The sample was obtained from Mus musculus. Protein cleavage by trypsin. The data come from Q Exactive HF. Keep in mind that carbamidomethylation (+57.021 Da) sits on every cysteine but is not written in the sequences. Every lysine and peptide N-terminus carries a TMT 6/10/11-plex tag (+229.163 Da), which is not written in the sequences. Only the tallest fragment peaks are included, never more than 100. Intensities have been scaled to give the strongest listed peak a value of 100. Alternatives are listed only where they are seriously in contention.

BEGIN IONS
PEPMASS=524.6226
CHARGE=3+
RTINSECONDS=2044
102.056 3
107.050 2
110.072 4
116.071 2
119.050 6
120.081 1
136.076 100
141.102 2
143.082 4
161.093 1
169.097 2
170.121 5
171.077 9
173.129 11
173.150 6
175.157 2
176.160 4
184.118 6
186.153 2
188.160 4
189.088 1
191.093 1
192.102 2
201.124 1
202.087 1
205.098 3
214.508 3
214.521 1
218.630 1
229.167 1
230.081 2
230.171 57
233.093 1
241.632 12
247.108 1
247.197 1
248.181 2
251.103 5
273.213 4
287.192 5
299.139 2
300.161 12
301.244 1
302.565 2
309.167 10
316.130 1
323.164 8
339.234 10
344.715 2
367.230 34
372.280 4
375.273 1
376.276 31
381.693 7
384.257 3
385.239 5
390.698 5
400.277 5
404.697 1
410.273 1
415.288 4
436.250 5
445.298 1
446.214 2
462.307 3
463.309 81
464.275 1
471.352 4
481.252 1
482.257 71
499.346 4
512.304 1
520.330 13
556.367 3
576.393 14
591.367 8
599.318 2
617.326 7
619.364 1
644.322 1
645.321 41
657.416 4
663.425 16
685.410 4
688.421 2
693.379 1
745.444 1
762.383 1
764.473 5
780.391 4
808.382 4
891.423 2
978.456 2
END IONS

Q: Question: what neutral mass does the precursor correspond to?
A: 1570.846 Da, the result of (m/z minus 1.00728) times 3.

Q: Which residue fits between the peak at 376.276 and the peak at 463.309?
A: The peaks are 87.033 apart, matching serine (S) with residue mass 87.032.

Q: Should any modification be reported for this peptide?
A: Yes. The peptide carries the following: deamidation on N2.

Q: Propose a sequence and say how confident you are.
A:
- HN(+0.98)YYTSISK - near certain

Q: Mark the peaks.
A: 376.276 y1+, 463.309 y2+, 576.393 y3+, 663.425 y4+, 764.473 y5+, 464.275 y6++, 367.230 b1+, 184.118 b1++, 482.257 b2+, 241.632 b2++, 645.321 b3+, 323.164 b3++, 808.382 b4+, 404.697 b4++, 445.298 y2-H2O+, 891.423 b5-H2O+, 446.214 b5-H2O++, 978.456 b6-H2O+, 339.234 a1+, 617.326 a3+, 780.391 a4+, 161.093 internal TS-CO, 171.077 internal TS-H2O, 173.129 internal SI-CO, 189.088 internal TS, 201.124 internal SI, 110.072 immonium H, 136.076 immonium Y, 230.171 intact tag

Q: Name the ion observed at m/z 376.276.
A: The annotation at m/z 376.276 is y1+, which stands for the last residue (K), charge 1+.

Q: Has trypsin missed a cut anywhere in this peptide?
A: No, none.